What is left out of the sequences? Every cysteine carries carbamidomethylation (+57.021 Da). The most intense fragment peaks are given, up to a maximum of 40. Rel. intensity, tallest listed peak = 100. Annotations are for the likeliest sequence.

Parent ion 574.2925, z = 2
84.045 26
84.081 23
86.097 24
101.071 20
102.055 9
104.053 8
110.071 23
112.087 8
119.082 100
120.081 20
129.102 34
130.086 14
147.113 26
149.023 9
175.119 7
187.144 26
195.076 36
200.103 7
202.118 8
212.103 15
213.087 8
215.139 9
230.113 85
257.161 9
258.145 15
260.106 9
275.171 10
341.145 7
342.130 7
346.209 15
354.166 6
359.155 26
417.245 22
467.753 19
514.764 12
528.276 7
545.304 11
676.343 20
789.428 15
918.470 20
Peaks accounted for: y1 +K (147.113), y2 +Q (275.171), y3 +A (346.209), y4 +A (417.245), y5 +Q (545.304), y6 +M (676.343), y7 +L (789.428), y8 +E (918.470), b2 +TQ (230.113), b3 +E (359.155), y1-H2O (129.102), y1-NH3 (130.086), y2-H2O (257.161), y2-NH3 (258.145), y5-NH3 (528.276), y9-H2O++ (514.764), b2-H2O (212.103), b2-NH3 (213.087), b3-H2O (341.145), b3-NH3 (342.130), a2 (202.118), internal QA (200.103), internal MQ (260.106), imm(E-H2O) (84.045), imm(K-NH3) (84.081), imm(L/I) (86.097), imm(Q) (101.071), imm(E) (102.055), imm(M) (104.053)
Proposed peptide: TQELMQAAQK
ID confidence: 99%
Modified residues: none
Elemental formula: C47H82N14O17S
Precursor error: +0.1 ppm
Bonds covered: 8 of 9
Protein: Chaperone protein DnaK (dnaK, B6EKA1)
Protein's organism: Aliivibrio salmonicida
Precursor neutral mass: 1146.570 Da
Order taken from the database: T1-Q2

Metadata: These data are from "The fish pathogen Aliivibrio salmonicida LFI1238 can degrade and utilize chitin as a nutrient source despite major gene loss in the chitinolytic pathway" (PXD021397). Sample from Aliivibrio salmonicida LFI1238. Proteolytic enzyme: trypsin. These are HCD spectra acquired on Q Exactive.